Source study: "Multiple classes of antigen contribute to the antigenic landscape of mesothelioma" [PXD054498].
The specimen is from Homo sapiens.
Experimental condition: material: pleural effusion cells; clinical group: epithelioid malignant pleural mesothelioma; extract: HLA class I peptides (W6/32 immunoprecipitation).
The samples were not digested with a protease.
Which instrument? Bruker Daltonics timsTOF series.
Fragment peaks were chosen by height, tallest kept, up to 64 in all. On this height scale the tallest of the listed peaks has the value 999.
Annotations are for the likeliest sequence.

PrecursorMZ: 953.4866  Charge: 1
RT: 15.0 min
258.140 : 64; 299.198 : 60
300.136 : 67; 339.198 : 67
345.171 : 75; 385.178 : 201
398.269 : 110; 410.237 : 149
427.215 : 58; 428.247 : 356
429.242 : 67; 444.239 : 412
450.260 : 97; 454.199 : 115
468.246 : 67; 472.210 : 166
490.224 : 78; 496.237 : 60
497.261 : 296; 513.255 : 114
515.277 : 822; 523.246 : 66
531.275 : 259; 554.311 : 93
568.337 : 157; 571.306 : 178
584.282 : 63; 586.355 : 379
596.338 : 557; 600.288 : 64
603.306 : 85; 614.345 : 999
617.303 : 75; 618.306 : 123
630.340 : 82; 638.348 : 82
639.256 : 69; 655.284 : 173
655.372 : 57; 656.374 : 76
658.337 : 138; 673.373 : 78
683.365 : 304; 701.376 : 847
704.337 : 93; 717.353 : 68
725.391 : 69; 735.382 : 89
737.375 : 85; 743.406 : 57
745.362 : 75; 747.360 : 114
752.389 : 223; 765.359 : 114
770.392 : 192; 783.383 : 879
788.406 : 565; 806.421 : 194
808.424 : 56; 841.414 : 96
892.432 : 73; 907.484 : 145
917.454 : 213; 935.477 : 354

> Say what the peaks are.
655.284 → y(6)
783.383 → y(7)
428.247 → b(4)
515.277 → b(5)
614.345 → b(6)
701.376 → b(7)
788.406 → b(8)
410.237 → b(4)-H2O
497.261 → b(5)-H2O
596.338 → b(6)-H2O
683.365 → b(7)-H2O
770.392 → b(8)-H2O
586.355 → a(6)
673.373 → a(7)
935.477 → precursor-H2O
258.140 → int(KE)
345.171 → int(KES)
444.239 → int(VKES)

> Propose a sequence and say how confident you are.
AVKESVSSF
Estimated probability: 0.99

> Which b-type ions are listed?
b4, b5, b6, b7 and b8.

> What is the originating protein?
BLOC-2 complex member HPS5 (HPS5, Q9UPZ3), residues 541 to 549.

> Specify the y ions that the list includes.
y6 and y7.

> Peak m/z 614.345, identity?
It is b(6) at m/z 614.345: the first 6 residues (AVKESV), charge 1+.